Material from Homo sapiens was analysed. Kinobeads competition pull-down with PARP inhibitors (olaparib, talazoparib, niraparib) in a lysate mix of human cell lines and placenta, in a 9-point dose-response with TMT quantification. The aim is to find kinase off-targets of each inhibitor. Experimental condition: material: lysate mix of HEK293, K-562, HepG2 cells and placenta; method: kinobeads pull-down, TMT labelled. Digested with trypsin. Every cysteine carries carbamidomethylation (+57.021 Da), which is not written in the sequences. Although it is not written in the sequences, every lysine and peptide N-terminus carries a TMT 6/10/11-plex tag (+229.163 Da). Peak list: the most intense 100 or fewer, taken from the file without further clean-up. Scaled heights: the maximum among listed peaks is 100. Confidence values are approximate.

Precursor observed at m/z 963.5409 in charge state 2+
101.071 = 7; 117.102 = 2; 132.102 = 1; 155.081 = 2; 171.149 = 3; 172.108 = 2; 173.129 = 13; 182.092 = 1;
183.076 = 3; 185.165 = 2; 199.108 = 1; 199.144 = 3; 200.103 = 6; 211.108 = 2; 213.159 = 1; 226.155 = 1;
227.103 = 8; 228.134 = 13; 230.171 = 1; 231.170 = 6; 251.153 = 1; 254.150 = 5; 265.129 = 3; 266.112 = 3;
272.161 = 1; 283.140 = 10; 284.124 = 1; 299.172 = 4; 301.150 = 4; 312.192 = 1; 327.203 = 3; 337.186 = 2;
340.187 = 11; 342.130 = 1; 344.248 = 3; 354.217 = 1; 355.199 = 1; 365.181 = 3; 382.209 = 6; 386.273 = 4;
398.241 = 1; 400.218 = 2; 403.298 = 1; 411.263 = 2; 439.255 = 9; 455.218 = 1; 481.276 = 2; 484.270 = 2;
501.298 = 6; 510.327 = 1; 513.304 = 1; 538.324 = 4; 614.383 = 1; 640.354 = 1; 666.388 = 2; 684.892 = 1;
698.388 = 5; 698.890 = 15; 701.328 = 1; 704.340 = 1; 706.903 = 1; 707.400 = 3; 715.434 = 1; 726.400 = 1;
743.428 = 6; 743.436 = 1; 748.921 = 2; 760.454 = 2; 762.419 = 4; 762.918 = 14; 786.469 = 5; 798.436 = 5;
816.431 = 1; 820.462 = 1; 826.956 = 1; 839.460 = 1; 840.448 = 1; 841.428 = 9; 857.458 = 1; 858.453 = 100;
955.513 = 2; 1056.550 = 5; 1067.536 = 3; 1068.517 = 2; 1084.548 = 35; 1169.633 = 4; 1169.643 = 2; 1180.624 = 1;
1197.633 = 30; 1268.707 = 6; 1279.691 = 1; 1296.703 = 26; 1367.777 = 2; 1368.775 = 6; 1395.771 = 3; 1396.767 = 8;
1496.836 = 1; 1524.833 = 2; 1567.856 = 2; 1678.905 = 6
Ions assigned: 101.07: Q immonium, 132.10: y1, 171.15: VV-CO internal, 172.11: QA-CO internal, 199.11: PE-CO internal, 199.14: VV internal, 200.10: QA internal, 213.16: y2-H2O, 227.10: PE internal, 228.13: VQ internal, 230.17: cleaved tag, 231.17: y2, 254.15: ATV-H2O internal, 272.16: ATV internal, 283.14: QAT-H2O internal, 299.17: VQA internal, 301.15: QAT internal, 327.20: VVQ internal, 340.19: PEI internal, 342.13: EDP internal, 386.27: b1, 398.24: VVQA internal, 400.22: VQAT internal, 439.26: PEIV internal, 484.27: b2-NH3, 501.30: b2, 513.30: y5-H2O, 538.32: PEIVV internal, 614.38: b3, 666.39: PEIVVQ internal, 698.39: b10^2+, 715.43: a4, 726.40: b4-NH3, 743.43: b4, 762.42: b11^2+, 839.46: b13-H2O^2+, 840.45: b5-H2O, 841.43: b5-NH3, 858.45: b5, 955.51: b6, 1056.55: a7, 1084.55: b7, 1169.64: a8, 1197.63: b8, 1268.71: a9, 1296.70: b9, 1367.78: a10, 1395.77: b10, 1678.91: b13-NH3
Best candidate: RDIEDPEIVVQATVL
Estimated confidence: very strong, 99%
Modified residues: only the fixed ones
Calculated monoisotopic mass: 1925.0672 Da
Error: -0.0 ppm
Bonds covered: 13 of 14
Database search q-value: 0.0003
Organism: Homo sapiens